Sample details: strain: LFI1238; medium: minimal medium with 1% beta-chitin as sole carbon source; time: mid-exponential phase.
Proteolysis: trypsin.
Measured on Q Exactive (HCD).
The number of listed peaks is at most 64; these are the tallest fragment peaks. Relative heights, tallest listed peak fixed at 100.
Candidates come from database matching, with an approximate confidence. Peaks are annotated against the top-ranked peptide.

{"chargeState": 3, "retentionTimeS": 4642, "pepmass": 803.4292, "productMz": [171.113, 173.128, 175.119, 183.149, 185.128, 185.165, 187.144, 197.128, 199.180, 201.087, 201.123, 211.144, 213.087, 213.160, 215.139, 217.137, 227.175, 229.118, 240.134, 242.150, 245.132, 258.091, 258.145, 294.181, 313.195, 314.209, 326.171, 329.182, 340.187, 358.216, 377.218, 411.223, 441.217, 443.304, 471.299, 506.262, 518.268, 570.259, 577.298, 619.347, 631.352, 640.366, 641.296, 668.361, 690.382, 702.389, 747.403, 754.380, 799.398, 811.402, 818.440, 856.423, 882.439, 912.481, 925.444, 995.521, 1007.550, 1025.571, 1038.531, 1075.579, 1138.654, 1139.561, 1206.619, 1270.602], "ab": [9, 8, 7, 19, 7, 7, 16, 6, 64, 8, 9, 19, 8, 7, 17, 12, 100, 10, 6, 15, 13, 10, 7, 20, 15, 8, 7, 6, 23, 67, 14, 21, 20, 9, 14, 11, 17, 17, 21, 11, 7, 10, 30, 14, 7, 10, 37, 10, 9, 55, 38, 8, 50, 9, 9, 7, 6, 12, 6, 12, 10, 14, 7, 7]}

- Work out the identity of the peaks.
  171.11 internal GL, 173.13 internal SI-CO, 183.15 internal LP-CO, 185.13 internal IA, 199.18 a_2, 201.09 internal EA, 201.12 internal SI, 211.14 internal LP, 217.14 internal IM-CO, 227.18 b_2, 240.13 internal SGL-H2O, 242.15 internal IAG, 245.13 internal IM, 258.15 internal SGL, 294.18 y_2, 329.18 internal ASGL, 340.19 internal PLE, 358.22 b_3, 377.22 y_3-CH4SO, 411.22 internal PLEA, 441.22 y_3, 443.30 a_4, 471.30 b_4, 506.26 y_4-CH4SO, 570.26 y_4, 577.30 y_5-CH4SO, 641.30 y_5, 690.38 y_6-CH4SO, 747.40 y_7-CH4SO, 754.38 y_6, 811.40 y_7, 818.44 y_8-CH4SO, 882.44 y_8, 995.52 y_9, 1007.55 b_10-H2O, 1025.57 b_10, 1075.58 y_11-CH4SO, 1138.65 b_11, 1206.62 y_12-CH4SO

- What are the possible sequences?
  IIMLPLEASGLMGSIAGIAEM[Oxidation]FK (confidence 0.99)

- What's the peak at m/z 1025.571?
  The peak at m/z 1025.571 belongs to b_10, i.e. the first 10 residues (IIMLPLEASG), charge 1+.